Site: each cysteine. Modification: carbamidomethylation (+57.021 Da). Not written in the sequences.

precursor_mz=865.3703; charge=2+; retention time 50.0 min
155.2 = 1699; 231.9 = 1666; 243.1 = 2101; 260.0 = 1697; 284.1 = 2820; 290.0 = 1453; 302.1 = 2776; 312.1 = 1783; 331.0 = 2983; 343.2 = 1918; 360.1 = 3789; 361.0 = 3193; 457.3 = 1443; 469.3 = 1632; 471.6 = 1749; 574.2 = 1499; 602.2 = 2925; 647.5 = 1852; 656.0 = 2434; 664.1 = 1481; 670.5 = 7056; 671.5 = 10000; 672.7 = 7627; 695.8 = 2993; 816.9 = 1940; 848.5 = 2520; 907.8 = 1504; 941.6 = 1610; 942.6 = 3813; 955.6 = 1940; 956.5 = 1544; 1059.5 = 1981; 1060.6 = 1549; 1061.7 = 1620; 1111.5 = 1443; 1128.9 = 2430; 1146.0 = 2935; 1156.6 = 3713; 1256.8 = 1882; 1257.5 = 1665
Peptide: ATELCAEGMNAQFCK
Certainty: about even, 60%
Alternative assignments: other [about even, 40%]
Measured neutral mass: 1728.726 Da
Fragment ions:
- 155.2: b2-H2O
- 284.1: b3-H2O
- 302.1: b3
- 955.6: y8
- 1059.5: b10-H2O
- 1060.6: b10-H2O M+1

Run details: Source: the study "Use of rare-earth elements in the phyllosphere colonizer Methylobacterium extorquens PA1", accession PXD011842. The specimen is from Methylorubrum extorquens PA1. Cells lysed in 8 M urea by sonication, reduced with TCEP, alkylated with iodoacetamide, trypsin-digested, C18-desalted; nanoLC on a 50 cm EASY-Spray C18 column, Orbitrap Fusion DDA top-speed with HCD and ion-trap MS2. Sample conditions: strain: PA1; material: bacterial cells; setting: in planta (Arabidopsis thaliana phyllosphere). Peptides were produced with trypsin as the protease. The spectra come from Orbitrap Fusion, and fragmentation was by HCD. Fragment tolerance: 0.5 m/z.